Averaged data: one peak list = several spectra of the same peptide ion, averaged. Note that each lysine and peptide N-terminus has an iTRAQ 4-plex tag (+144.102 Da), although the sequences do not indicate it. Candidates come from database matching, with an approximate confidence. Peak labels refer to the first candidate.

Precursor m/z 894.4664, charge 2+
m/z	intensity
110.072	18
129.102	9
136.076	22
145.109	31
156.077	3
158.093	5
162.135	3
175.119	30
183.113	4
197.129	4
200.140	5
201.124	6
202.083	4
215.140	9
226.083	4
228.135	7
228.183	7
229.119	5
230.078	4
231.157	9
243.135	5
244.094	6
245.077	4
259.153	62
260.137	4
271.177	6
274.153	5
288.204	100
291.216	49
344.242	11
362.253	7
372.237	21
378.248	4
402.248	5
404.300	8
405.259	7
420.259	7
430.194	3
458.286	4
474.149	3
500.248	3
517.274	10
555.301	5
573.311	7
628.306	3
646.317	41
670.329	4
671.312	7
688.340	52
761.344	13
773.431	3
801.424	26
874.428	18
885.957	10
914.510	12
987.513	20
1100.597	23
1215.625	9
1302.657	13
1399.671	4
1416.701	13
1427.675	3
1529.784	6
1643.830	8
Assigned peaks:
175.119,y1 +R
288.204,y2 +I
517.274,y4 +ND
646.317,y5 +E
761.344,y6 +D
874.428,y7 +I
987.513,y8 +I
1100.597,y9 +I
1215.625,y10 +D
1302.657,y11 +S
1416.701,y12 +N
1529.784,y13 +I
259.153,b1 +N
372.237,b2 +I
573.311,b4 +NS
688.340,b5 +D
801.424,b6 +I
914.510,b7 +I
158.093,y1-NH3
271.177,y2-NH3
500.248,y4-NH3
628.306,y5-H2O
1399.671,y12-NH3
555.301,b4-H2O
670.329,b5-H2O
671.312,b5-NH3
231.157,a1
344.242,a2
458.286,a3
773.431,a6
885.957,parent-NH3 2+
200.140,internal-IN-CO
201.124,internal-DI-CO
202.083,internal-NS
226.083,internal-EN-H2O
228.135,internal-IN
229.119,internal-DI
230.078,internal-ND
244.094,internal-EN
245.077,internal-DE
430.194,internal-INSD
474.149,internal-DEND
145.109,cleaved tag
Possible sequences:
1. NINSDIIIDENDIR (99%)
Modifications: only the fixed ones
Formula: C72[13C]3H126N21[15N]O28
Explained intensity: 77%
Order not fixed by the main ion series: N11-D12

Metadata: The sample was obtained from Plasmodium falciparum. Peptides were fragmented with HCD.